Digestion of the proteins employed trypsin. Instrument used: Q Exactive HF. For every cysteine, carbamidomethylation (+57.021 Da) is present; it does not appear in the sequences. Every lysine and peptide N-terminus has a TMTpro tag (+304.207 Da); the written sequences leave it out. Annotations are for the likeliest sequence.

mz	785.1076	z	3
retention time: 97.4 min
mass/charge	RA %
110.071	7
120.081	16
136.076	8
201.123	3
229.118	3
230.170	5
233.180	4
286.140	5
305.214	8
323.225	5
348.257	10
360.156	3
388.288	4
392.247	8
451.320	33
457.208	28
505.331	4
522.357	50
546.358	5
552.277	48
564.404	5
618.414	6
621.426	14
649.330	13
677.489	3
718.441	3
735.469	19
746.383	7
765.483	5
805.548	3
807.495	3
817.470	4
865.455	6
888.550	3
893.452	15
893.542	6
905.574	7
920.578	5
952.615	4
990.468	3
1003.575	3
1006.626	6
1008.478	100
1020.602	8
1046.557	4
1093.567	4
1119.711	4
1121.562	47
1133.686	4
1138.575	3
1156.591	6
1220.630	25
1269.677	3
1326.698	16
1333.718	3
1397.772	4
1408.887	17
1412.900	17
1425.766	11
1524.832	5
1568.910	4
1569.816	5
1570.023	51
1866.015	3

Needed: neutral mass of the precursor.
The expression (m/z − 1.00728) × 3 evaluates to 2352.301 Da.

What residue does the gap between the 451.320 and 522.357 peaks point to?
Measured gap 71.037 versus residue mass 71.037: a match to alanine (A).

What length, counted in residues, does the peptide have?
Residue count: 16.

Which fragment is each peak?
120.081: imm F
201.123: internal DI-CO
229.118: internal DI
286.140: internal IDG
305.214: cleaved tag
360.156: internal PFD
392.247: b1
451.320: y1
457.208: internal PPFD
505.331: y2-NH3
522.357: y2
552.277: b2
621.426: y3
649.330: b3
718.441: y4-NH3
735.469: y4
746.383: b4
865.455: a5
888.550: y6-NH3
893.452: b5
905.574: y6
990.468: b6-H2O
1003.575: y7-NH3
1008.478: b6
1020.602: y7
1093.567: a7
1121.562: b7
1133.686: y8
1220.630: b8
1333.718: b9

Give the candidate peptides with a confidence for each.
1. SCPPFDIVIDGLNVAK 0.99

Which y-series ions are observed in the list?
y1, y2, y3, y4, y6, y7 and y8.

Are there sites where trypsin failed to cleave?
No site was missed.

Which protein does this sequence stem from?
Mitochondrial ribonuclease P catalytic subunit (Prorp, B5DF07), residues 400 to 415.